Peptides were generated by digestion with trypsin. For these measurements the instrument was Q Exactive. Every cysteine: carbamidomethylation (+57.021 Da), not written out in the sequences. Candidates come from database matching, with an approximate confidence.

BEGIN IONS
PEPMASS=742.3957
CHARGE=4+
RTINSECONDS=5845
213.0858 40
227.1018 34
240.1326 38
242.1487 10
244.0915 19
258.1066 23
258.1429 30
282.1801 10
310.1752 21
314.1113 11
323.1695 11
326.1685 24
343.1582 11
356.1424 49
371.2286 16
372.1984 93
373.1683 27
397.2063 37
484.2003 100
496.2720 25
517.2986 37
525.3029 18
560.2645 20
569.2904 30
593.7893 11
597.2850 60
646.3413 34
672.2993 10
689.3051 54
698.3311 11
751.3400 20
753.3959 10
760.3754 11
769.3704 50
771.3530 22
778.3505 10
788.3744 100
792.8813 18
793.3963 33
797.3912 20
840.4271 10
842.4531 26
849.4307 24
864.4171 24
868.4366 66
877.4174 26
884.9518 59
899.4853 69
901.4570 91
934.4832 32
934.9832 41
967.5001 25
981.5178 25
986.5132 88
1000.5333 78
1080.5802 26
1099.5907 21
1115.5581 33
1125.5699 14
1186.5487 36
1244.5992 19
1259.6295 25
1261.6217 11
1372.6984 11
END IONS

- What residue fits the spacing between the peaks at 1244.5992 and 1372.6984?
  The interval measures 128.0992 and matches lysine (K), residue mass 128.0950.

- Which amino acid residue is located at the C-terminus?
  It is lysine (K).

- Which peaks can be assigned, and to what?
  internal PD = 213.0858 | internal PE = 227.1018 | internal EK-H2O = 240.1326 | internal QI = 242.1487 | internal NE = 244.0915 | internal EQ = 258.1066 | internal EK = 258.1429 | internal PDL = 326.1685 | internal NEV = 343.1582 | internal PEE = 356.1424 | y3-NH3 = 371.2286 | y6^2 = 372.1984 | internal DEK = 373.1683 | internal PDLA = 397.2063 | internal PEEQ = 484.2003 | internal PDLAV = 496.2720 | y4 = 517.2986 | b5 = 560.2645 | internal PEEQI = 597.2850 | y5 = 646.3413 | b6 = 689.3051 | b7-NH3 = 771.3530 | b7 = 788.3744 | b14^2 = 792.8813 | b15-H2O^2 = 840.4271 | y7 = 842.4531 | b15^2 = 849.4307 | b16^2 = 884.9518 | y8 = 899.4853 | b8 = 901.4570 | b17^2 = 934.4832 | b17^2 13C = 934.9832 | y9 = 986.5132 | b9 = 1000.5333 | y10 = 1099.5907 | b10 = 1115.5581 | b11 = 1244.5992 | b12 = 1372.6984

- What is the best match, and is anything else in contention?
  - TSEKNEVIVDEKPDLAVLSGVPEEQIK (99%)

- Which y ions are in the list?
  y4, y5, y6, y7, y8, y9 and y10.

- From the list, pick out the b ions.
  b5, b6, b7, b8, b9, b10, b11, b12, b14, b15, b16 and b17.

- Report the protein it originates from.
  NADH dehydrogenase [ubiquinone] iron-sulfur protein 4, mitochondrial (MEDL_4373, A0A8S3Q3B8), residues 97 to 123.

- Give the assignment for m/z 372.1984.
  The annotation at m/z 372.1984 is y6^2, which stands for the last 6 residues (PEEQIK), charge 2+.